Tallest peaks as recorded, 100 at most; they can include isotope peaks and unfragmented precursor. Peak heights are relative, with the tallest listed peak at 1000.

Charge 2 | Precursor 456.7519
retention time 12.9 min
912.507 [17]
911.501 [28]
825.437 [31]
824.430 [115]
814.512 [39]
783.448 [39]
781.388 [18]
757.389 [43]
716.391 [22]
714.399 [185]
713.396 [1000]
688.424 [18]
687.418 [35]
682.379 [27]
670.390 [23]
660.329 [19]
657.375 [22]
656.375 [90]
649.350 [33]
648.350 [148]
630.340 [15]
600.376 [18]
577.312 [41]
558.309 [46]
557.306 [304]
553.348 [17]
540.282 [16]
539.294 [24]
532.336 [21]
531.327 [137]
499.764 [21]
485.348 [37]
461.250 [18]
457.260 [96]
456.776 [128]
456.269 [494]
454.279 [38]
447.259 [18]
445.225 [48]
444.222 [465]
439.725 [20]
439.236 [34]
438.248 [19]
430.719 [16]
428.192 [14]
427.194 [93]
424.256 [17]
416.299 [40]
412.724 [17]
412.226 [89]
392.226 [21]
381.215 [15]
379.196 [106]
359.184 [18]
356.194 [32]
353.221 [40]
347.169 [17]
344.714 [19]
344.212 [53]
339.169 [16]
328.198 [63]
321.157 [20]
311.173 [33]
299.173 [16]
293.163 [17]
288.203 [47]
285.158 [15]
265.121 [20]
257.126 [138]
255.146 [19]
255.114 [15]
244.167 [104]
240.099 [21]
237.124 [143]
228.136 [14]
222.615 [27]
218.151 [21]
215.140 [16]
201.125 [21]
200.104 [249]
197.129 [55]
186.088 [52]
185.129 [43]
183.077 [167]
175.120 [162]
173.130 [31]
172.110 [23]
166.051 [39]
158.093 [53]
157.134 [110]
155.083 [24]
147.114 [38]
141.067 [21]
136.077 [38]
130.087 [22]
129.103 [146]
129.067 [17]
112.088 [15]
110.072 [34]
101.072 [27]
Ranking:
#1 AQGVLPGDR | 99%
Modifications: none
Elemental formula: C38H65N13O13
Theoretical neutral mass: 911.4825 Da
Intensity explained: 54%
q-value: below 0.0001
Protein: Long-chain-fatty-acid--CoA ligase (fadD, Q72C31)
Protein positions: 64-72
Taxon: Nitratidesulfovibrio vulgaris
Neutral mass: 911.489 Da
Order not shown by the fragments: A1-Q2, G7-D8
Fragment annotation: 175.120 y1 +R, 347.169 y3 +GD, 444.222 y4 +P, 222.615 y4++, 557.306 y5 +L, 656.375 y6 +V, 713.396 y7 +G, 200.104 b2 +AQ, 257.126 b3 +G, 356.194 b4 +V, 158.093 y1-NH3, 427.194 y4-NH3, 539.294 y5-H2O, 540.282 y5-NH3, 824.430 y8-NH3, 412.226 y8-H2O++, 183.077 b2-NH3, 240.099 b3-NH3, 339.169 b4-NH3, 172.110 a2, 328.198 a4, 155.083 int PG, 186.088 int QG, 285.158 int QGV, 101.072 Q immonium, 112.088 R-NH3 immonium, 412.724 y8-H2O++ 13C, 445.225 y4 13C, 558.309 y5 13C, 657.375 y6 13C, 714.399 y7 13C, 825.437 y8-NH3 13C
Probably mixed in: ALNASGATEVHVAK, charge 3, m/z 456.58; its peaks: 147.114 y1, 185.129 b2, 218.151 y2, 299.173 b3, 454.279 y4, 553.348 y5, 911.501 y9

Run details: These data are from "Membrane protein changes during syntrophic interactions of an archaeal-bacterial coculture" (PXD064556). The study's record names Nitratidesulfovibrio vulgaris str. Hildenborough and Methanococcus maripaludis S2. Recorded for this sample: material: whole cells; medium: CCMA medium, anaerobic, 37 °C; time: stationary phase. For digestion, trypsin was used. The peptide ions were fragmented by HCD; the mass spectrometer was Orbitrap Exploris 480.